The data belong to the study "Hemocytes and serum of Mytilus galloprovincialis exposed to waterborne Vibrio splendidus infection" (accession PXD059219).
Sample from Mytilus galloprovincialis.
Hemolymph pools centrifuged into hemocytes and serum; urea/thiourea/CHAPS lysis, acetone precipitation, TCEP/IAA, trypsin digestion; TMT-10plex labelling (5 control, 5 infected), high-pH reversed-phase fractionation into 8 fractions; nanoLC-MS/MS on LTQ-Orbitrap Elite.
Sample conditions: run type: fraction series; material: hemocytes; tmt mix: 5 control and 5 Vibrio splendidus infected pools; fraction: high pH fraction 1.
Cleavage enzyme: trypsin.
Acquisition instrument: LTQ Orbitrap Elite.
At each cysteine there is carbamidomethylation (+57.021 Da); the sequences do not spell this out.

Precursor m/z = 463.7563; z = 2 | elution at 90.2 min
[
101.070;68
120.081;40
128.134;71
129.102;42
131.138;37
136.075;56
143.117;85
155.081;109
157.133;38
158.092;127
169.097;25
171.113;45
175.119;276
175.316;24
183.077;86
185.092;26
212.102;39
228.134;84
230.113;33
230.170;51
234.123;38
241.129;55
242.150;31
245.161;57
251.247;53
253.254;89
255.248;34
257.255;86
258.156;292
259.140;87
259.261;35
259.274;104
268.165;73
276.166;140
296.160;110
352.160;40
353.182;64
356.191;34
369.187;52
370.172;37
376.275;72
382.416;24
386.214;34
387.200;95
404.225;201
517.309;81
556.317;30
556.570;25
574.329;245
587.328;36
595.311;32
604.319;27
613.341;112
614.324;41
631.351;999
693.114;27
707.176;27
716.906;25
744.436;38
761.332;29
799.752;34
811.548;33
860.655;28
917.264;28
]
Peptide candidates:
1. (pyro)-QAIGGLQTR (0.99)
Mods: cyclisation to pyroglutamate on the N-terminus | Calculated monoisotopic mass: 925.4981 Da | Explained intensity: 70% | Cleavages seen: 7 of 8 | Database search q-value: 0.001 | Protein: Putative C1q domain containing protein MgC1q44 (MgC1q44, F0V481) | Residues: 30-38 | Species: Mytilus galloprovincialis | Neutral mass: 925.498 Da | Order not fixed by the main ion series: Q1-A2
Peaks accounted for: y1 = 175.119 | y2 = 276.166 | y3 = 404.225 | y4 = 517.309 | y5 = 574.329 | y6 = 631.351 | y7 = 744.436 | b2 = 183.077 | b3 = 296.160 | b4 = 353.182 | y1-NH3 = 158.092 | y2-H2O = 258.156 | y2-NH3 = 259.140 | y3-H2O = 386.214 | y3-NH3 = 387.200 | y5-H2O = 556.317 | y6-H2O = 613.341 | y6-NH3 = 614.324 | a2 = 155.081 | a3 = 268.165 | int(IG-CO) = 143.117 | int(IG) = 171.113 | int(QT-H2O) = 212.102 | int(IGG) = 228.134 | int(QT) = 230.113 | int(LQ) = 242.150 | int(GGLQ) = 356.191 | imm. Q = 101.070